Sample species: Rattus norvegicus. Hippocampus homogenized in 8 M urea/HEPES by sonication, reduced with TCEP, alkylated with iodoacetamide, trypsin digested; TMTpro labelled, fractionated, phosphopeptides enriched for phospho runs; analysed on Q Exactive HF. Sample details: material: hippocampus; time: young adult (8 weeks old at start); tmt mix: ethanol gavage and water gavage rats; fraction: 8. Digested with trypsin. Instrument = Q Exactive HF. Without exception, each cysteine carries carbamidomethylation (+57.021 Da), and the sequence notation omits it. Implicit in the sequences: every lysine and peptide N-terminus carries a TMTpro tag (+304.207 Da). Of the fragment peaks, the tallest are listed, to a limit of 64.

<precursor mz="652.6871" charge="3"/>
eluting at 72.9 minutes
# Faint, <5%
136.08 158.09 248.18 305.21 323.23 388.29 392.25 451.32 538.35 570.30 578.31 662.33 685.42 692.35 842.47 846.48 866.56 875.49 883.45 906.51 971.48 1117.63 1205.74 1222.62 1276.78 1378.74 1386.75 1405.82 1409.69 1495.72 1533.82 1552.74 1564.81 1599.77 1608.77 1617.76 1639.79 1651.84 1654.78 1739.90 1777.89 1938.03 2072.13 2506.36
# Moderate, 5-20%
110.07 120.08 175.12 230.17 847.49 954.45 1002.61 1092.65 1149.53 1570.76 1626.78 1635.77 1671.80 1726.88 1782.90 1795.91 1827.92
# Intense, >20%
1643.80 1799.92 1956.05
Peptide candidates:
1) SGENFDKFFTR | fairly high, 90%
Modified residues: only the fixed ones | Molecular formula: C77[13C]14H136N18[15N]4O25 | Theoretical neutral mass: 1955.0398 Da | Precursor error: -0.2 ppm | Bond coverage: 8 of 10 | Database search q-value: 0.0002 | Neutral mass: 1955.039 Da | Order not fixed by the main ion series: G2-E3, F9-T10
Annotation: 175.12 y1 +R, 570.30 y4 +FFT, 1002.61 y5 +K, 1117.63 y6 +D, 1378.74 y8 +NF, 1564.81 y10 +GE, 392.25 b1 +S, 578.31 b3 +GE, 692.35 b4 +N, 954.45 b6 +FD, 1386.75 b7 +K, 1533.82 b8 +F, 158.09 y1-17, 1956.05 parent, 120.08 imm. F, 305.21 whole tag